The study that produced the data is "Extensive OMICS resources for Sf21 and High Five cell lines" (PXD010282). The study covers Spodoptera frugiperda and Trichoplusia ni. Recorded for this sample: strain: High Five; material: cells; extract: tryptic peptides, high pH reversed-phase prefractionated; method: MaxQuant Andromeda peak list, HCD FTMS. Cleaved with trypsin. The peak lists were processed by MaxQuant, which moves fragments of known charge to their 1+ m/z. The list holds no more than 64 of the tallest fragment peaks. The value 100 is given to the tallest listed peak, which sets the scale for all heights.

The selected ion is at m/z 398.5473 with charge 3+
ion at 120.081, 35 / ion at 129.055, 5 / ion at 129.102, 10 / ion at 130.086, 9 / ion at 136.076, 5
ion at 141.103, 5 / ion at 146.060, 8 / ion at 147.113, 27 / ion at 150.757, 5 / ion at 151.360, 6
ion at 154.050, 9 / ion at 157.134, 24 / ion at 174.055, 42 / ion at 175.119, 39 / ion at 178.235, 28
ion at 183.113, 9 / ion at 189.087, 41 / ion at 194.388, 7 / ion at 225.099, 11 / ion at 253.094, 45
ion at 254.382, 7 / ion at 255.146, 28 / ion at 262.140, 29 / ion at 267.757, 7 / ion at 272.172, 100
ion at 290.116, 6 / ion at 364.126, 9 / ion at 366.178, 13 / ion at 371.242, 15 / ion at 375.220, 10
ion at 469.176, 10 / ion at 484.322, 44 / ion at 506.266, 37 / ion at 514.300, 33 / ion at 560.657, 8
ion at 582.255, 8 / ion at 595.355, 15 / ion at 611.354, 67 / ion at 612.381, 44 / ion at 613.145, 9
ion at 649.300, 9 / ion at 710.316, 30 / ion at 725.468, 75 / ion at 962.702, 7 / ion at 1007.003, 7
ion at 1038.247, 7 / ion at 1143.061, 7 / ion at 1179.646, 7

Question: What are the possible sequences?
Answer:
* SEDHLQLVPR (99%)

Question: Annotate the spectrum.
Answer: 175.119 is y1, 189.087 is a2, 225.099 is int. DH-CO, 253.094 is int. DH, 255.146 is y2-NH3, 272.172 is y2, 366.178 is int. DHL, 371.242 is y3, 469.176 is b4, 484.322 is y4, 582.255 is b5, 595.355 is y5-NH3, 612.381 is y5, 710.316 is b6, 725.468 is y6

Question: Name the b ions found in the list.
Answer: b4, b5 and b6.

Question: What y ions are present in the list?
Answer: y1, y2, y3, y4, y5 and y6.